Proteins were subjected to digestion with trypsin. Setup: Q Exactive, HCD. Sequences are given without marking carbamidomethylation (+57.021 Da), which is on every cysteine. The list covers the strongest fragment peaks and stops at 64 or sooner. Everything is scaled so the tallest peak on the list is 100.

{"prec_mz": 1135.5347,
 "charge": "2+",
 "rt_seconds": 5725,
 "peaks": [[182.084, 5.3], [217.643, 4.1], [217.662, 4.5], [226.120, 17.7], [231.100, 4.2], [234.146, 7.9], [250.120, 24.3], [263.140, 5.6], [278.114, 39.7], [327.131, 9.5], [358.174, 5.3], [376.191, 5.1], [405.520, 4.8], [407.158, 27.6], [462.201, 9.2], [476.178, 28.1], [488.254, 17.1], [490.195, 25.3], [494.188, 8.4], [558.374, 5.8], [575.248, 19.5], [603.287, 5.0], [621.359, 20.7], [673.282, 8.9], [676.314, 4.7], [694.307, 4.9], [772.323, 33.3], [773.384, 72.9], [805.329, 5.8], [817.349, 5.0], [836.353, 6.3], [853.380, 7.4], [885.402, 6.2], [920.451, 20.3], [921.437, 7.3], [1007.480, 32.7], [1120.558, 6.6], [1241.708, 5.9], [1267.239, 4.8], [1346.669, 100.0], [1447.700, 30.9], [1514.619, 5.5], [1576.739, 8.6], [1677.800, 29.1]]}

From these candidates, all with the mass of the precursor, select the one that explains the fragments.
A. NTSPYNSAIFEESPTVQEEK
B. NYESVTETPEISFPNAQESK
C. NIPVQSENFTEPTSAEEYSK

NYESVTETPEISFPNAQESK (B). Matches (b and y ions) = 0 for A, 13 for B and 1 for C.

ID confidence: very high
Interpreted peaks:
231.100  internal TE
234.146  y2
250.120  a2
278.114  b2
407.158  b3
476.178  b4-H2O
494.188  b4
575.248  b5-H2O
694.307  b6
773.384  y7
805.329  b7-H2O
920.451  y8
1007.480  y9
1120.558  y10
1346.669  y12
1447.700  y13
1576.739  y14
1677.800  y15